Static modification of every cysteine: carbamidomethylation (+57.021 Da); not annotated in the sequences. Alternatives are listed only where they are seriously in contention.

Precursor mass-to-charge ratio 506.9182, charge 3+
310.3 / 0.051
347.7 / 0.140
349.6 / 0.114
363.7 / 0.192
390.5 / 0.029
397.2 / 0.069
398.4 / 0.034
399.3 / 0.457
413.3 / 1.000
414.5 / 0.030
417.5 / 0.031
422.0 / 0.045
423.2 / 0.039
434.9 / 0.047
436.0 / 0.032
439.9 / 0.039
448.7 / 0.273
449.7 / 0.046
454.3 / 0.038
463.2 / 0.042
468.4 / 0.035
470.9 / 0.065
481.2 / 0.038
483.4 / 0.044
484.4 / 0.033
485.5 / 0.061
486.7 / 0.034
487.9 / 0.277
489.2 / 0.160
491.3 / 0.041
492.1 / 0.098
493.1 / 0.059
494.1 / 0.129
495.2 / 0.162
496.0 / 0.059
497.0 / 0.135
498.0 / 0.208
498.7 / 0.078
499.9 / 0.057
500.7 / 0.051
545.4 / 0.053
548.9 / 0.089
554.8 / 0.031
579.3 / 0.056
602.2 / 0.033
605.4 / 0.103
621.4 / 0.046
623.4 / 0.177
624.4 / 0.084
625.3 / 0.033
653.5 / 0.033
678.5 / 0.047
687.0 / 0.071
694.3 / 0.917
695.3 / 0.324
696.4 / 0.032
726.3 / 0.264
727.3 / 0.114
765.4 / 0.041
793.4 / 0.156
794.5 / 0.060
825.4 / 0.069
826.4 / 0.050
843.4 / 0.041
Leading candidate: DRFCFVAEALYK
Match probability: 99%
PTMs: only the fixed ones
Elemental formula: C70H103N17O19S
Precursor mass error: -0.6 ppm
Cleavages seen: 7 of 11
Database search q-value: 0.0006
Observed mass: 1517.733 Da
Matched peaks: 494.1 y4, 623.4 y5, 694.3 y6, 347.7 y6++, 793.4 y7, 397.2 y7++, 579.3 b4, 726.3 b5, 363.7 b5++, 825.4 b6, 413.3 b6++, 448.7 b7++, 548.9 b9++, 605.4 b10++, 695.3 y6 iso1, 727.3 b5 iso1, 794.5 y7 iso1

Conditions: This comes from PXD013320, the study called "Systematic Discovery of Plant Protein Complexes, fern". The sample was prepared from Ceratopteris richardii. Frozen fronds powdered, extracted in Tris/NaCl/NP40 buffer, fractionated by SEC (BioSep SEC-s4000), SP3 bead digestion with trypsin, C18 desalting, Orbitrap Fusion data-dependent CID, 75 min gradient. Sample details: run type: fraction series; material: frond extract; extract: native extract, size exclusion chromatography. Proteins were proteolysed with trypsin. Instrument: Orbitrap Fusion. Low-resolution MS/MS; allow 0.5 m/z on fragment masses.